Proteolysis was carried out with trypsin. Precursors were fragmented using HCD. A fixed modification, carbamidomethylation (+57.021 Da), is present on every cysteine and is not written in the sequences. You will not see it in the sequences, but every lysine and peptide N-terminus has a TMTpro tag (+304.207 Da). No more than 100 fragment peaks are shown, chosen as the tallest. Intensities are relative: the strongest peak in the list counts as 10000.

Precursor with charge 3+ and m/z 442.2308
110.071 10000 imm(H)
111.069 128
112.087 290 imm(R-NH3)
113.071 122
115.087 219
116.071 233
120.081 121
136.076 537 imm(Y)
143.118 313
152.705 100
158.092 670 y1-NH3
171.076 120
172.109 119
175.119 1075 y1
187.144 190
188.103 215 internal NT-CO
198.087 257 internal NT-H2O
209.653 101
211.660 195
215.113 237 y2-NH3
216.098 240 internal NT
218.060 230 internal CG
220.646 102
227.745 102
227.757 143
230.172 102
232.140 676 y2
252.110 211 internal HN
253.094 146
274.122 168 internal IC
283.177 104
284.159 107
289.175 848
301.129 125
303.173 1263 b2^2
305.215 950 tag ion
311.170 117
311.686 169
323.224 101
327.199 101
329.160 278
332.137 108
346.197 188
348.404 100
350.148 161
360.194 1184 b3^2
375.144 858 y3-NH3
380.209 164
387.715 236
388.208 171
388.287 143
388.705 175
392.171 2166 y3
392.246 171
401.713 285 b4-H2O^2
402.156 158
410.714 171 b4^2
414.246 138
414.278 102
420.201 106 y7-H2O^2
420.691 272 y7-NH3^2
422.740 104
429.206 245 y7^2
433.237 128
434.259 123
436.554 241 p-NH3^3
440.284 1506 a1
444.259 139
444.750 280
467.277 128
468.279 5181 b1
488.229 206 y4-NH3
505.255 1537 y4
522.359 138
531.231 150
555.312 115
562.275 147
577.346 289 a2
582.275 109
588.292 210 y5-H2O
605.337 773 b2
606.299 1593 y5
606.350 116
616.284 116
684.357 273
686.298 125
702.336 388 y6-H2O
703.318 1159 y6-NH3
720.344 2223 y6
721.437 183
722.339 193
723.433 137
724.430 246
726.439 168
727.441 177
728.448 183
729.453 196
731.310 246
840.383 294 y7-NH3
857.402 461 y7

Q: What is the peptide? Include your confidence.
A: YHNTICGR
Conf.: 0.99

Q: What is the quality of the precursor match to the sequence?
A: Calculated m/z: 442.2299; error: +2.1 ppm.

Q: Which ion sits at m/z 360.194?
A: m/z: 360.194 | Ion: b3^2 | Description: the first 3 residues (YHN), charge 2+

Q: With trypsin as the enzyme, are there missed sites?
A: None present.